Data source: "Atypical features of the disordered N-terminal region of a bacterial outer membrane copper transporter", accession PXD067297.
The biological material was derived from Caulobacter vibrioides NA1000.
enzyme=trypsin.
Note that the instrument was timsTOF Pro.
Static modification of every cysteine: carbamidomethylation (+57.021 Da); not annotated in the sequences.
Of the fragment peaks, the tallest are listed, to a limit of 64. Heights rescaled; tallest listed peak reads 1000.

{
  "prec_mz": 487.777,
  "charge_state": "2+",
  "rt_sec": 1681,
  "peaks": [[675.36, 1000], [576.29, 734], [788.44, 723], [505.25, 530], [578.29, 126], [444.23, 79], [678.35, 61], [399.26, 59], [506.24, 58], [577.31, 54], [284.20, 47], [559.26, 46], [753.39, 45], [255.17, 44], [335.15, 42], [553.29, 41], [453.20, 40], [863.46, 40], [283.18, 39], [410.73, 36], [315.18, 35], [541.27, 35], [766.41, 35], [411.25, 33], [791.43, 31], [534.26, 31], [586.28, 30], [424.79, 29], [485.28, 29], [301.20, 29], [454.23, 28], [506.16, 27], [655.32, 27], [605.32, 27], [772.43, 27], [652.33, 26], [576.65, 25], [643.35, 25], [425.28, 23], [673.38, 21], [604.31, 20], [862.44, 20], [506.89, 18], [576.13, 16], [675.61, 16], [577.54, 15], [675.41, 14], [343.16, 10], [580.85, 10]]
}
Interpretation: SVLVAGLCR (99%)
Modified residues: only the fixed ones | Formula: C41H75N13O12S | Explained intensity: 70% | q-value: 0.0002 | Protein: Cobyric acid synthase (cobQ, A0A0H3C8A6)
Annotated peaks:
284.20	internal-LVA
335.15	y2
399.26	b4
505.25	y4
559.26	y5-17
576.29	y5
675.36	y6
788.44	y7